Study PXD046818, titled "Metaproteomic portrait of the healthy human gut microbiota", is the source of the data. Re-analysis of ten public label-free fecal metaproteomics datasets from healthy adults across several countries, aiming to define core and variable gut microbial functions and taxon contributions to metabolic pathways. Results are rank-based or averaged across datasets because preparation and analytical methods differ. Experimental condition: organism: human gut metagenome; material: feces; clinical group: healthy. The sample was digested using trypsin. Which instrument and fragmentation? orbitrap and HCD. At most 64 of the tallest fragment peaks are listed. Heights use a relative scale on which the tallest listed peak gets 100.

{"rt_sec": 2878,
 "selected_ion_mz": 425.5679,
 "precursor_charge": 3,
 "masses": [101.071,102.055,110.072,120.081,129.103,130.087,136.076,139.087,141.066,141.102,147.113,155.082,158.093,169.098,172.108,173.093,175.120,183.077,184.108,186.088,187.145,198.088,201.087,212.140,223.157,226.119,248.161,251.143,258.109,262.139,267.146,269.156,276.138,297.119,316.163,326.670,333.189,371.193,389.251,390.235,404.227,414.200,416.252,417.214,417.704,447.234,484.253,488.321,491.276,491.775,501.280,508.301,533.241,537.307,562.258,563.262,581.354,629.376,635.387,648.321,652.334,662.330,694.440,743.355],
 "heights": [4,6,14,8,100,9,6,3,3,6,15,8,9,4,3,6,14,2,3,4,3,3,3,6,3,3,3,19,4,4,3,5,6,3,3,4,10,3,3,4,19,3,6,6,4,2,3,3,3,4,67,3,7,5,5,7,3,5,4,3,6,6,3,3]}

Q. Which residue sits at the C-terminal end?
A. R (arginine).

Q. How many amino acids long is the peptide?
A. The peptide has 11 residues.

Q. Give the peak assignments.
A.
175.12: y1 +R
333.19: y3 +TG
404.23: y4 +A
501.28: y5 +P
251.14: y5++
629.38: y6 +K
276.14: b2 +M[Oxidation]K
533.24: b4 +QE
158.09: y1-NH3
316.16: y3-NH3
484.25: y5-NH3
491.28: y9-H2O++
491.78: y9-NH3++
212.14: b2-CH4SO
371.19: internal-QEI
101.07: imm Q
102.06: imm E

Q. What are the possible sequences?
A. M[Oxidation]KQEIKPATGR
Reliability: 98%

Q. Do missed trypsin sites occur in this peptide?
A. 1, namely after K2.

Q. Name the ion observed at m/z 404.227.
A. That peak, m/z 404.227, is y4: the last 4 residues (ATGR), charge 1+.

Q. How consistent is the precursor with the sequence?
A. The m/z should be 425.5677 in theory, so the error is +0.5 ppm.